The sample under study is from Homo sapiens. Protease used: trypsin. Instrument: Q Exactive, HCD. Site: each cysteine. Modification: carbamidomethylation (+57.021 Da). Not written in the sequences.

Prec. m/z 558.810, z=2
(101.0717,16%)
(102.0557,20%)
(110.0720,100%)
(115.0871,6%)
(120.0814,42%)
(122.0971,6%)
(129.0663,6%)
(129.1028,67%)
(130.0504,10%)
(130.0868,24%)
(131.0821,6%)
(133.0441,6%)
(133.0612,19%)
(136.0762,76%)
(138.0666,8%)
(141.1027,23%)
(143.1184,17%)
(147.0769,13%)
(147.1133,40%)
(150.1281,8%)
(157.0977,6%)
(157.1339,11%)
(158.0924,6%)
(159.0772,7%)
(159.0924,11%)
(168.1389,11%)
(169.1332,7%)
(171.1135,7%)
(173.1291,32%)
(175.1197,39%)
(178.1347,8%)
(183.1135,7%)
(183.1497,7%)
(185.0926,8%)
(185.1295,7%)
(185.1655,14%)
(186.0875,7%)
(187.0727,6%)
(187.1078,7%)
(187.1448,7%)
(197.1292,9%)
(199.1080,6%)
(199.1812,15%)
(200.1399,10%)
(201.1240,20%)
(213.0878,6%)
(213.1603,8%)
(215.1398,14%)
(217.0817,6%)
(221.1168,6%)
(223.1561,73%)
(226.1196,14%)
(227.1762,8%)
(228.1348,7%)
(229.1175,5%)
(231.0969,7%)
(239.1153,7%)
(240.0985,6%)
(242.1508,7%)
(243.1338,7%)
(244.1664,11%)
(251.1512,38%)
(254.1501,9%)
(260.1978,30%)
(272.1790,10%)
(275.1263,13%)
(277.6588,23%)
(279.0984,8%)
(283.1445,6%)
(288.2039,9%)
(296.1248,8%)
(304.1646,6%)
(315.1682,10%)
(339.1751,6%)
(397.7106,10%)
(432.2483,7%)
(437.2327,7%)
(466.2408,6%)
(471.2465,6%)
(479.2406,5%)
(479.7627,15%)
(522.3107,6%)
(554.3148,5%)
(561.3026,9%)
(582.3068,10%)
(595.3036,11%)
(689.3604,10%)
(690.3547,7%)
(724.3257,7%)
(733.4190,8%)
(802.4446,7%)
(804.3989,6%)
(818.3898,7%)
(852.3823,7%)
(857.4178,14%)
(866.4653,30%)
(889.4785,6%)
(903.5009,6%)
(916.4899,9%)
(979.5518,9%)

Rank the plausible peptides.
HIGTIYGDLK, probability 0.99

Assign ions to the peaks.
147.1133 [y1], 260.1978 [y2], 432.2483 [y4], 866.4653 [y8], 979.5518 [y9], 251.1512 [b2], 522.3107 [b5], 857.4178 [b8], 129.1028 [y1-18], 130.0868 [y1-17], 223.1561 [a2], 110.0720 [Imm-H], 136.0762 [Imm-Y]

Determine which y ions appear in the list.
y1, y2, y4, y8 and y9.

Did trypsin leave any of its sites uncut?
None were missed.

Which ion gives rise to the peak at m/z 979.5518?
The signal at m/z 979.5518 is annotated y9: the last 9 residues (IGTIYGDLK), charge 1+.